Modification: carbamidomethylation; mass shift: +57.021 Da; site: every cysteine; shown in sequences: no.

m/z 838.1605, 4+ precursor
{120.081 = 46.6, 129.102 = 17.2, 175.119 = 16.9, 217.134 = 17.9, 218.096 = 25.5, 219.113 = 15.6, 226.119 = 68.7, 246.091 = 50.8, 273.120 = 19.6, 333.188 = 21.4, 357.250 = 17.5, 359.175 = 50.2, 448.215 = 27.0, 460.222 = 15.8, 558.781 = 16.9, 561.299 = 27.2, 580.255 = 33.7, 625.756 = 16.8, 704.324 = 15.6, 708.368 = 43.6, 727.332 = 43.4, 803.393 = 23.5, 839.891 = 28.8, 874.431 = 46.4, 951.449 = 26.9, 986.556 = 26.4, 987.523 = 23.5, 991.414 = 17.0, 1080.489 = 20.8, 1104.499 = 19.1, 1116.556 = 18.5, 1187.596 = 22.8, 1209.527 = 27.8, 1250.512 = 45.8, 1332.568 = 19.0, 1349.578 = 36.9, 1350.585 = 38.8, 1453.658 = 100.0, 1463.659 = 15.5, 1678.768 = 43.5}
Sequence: FAEQVEVAIEALSANVPQPFEENEFIDASR
Conf.: high, 99%
PTMs: none; Chemical formula: C149H225N37O51; Precursor mass error: -0.6 ppm; Explained intensity: 60%; Observed mass: 3348.613 Da; Order not fixed by the main ion series: F1-A2, E3-E6, L12-V16, P17-Q18, P19-F20, N23-E24, A28-S29
Identified fragments:
{120.081 = 46.6 <Imm-F>, 129.102 = 17.2 <none>, 175.119 = 16.9 <y1>, 217.134 = 17.9 <none>, 218.096 = 25.5 <none>, 219.113 = 15.6 <b2>, 226.119 = 68.7 <int(PQ)>, 246.091 = 50.8 <none>, 273.120 = 19.6 <int(SAN)>, 333.188 = 21.4 <y3>, 357.250 = 17.5 <none>, 359.175 = 50.2 <none>, 448.215 = 27.0 <y4>, 460.222 = 15.8 <none>, 558.781 = 16.9 <none>, 561.299 = 27.2 <y5>, 580.255 = 33.7 <none>, 625.756 = 16.8 <none>, 704.324 = 15.6 <b6>, 708.368 = 43.6 <y6>, 727.332 = 43.4 <y12^2>, 803.393 = 23.5 <b7>, 839.891 = 28.8 <y14^2>, 874.431 = 46.4 <b8>, 951.449 = 26.9 <y8>, 986.556 = 26.4 <none>, 987.523 = 23.5 <b9>, 991.414 = 17.0 <none>, 1080.489 = 20.8 <y9>, 1104.499 = 19.1 <none>, 1116.556 = 18.5 <b10>, 1187.596 = 22.8 <b11>, 1209.527 = 27.8 <y10>, 1250.512 = 45.8 <none>, 1332.568 = 19.0 <none>, 1349.578 = 36.9 <none>, 1350.585 = 38.8 <none>, 1453.658 = 100.0 <y12>, 1463.659 = 15.5 <none>, 1678.768 = 43.5 <y14>}

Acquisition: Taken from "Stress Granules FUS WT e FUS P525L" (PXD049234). Organism of origin: Homo sapiens. Experimental condition: material: stress granule immunoprecipitate; genotype: FUS P525L; treatment: anti-GFP pull-down (GFP-G3BP1); stress: sodium arsenite 0.5 mM. The sample was digested using trypsin. Acquisition: HCD on Orbitrap Exploris 480.